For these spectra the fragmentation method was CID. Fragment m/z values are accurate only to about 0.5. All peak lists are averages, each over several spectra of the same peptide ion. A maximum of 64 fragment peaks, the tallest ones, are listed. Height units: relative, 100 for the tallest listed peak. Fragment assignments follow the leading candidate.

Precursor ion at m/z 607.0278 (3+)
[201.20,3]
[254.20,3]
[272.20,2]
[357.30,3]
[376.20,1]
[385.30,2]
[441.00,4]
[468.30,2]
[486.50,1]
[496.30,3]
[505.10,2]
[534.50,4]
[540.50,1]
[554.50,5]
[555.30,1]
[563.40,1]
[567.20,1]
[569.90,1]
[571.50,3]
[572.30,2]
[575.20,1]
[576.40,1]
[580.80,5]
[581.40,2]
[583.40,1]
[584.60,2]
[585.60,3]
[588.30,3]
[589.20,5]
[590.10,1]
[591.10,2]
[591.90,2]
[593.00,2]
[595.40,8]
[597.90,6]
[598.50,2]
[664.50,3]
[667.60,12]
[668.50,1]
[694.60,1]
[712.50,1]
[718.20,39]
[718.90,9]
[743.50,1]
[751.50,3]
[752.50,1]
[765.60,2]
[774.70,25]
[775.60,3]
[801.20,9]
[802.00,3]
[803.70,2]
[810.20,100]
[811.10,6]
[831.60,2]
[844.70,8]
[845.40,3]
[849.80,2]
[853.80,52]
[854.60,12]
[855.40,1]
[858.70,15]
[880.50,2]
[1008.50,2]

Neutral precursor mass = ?
1818.062 Da, the result of (m/z minus 1.00728) times 3.

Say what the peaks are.
664.50 = y6, 751.50 = y7 +S, 441.00 = y8++ +E, 554.50 = y10++ +VQ, 667.60 = y12++ +LL, 718.20 = y13++ +T, 774.70 = y14++ +L, 810.20 = y15++ +A, 853.80 = y16++ +S, 201.20 = b2 +IS, 801.20 = y15-H2O++, 254.20 = b3-H2O, 581.40 = b6-H2O, 752.50 = y7 M+1

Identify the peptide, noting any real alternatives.
ISALTLLVQESPIHAVK (0.99)